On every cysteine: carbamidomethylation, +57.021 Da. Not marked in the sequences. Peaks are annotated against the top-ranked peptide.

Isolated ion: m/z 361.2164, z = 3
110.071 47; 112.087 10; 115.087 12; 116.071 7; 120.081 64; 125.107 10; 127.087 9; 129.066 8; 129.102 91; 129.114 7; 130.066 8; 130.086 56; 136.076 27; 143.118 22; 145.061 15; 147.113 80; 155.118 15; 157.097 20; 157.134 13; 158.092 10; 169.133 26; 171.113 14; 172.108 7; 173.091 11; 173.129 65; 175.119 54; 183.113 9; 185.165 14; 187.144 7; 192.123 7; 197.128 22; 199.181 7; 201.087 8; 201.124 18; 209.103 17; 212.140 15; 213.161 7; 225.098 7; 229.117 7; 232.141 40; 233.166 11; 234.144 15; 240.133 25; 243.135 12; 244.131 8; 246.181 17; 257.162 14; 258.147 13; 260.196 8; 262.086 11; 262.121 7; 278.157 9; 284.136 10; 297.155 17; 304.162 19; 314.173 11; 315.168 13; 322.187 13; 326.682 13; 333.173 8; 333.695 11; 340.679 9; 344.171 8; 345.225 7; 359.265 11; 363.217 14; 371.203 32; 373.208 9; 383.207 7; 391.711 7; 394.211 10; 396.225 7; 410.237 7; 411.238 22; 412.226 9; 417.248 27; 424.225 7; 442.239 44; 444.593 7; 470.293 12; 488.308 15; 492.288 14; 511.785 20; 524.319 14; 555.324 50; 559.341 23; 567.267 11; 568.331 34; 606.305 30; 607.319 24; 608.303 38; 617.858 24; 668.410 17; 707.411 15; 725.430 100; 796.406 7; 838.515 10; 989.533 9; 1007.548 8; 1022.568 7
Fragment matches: y(1) (147.113) | y(2) (234.144) | y(3) (371.203) | y(4) (442.239) | y(5) (555.324) | y(6) (668.410) | y(7) (725.430) | y(7)^2 (363.217) | y(8) (838.515) | b(2) (157.097) | b(3) (244.131) | y(1)-NH3 (130.086) | y(4)-H2O (424.225) | y(7)-H2O (707.411) | b(5)-H2O (396.225) | a(2) (129.102) | internal GSL-H2O (240.133) | internal GSL (258.147) | internal GSLG (315.168) | internal LAH (322.187) | immonium H (110.071)
Suggested sequence: VGSLGLLAHSK (99%)
Mods: none
Theoretical neutral mass: 1080.6291 Da
Precursor error: -1.6 ppm
Cleavages seen: 9 of 10
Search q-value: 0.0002
Protein: Golgin subfamily A member 3 (Golga3, P55937)
Taxon: Mus musculus
Order not fixed by the main ion series: V1-G2

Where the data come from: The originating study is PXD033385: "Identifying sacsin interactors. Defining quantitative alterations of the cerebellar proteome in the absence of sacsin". Species in the dataset: Homo sapiens and Mus musculus. Cleavage enzyme: trypsin. The spectra were recorded with HCD fragmentation.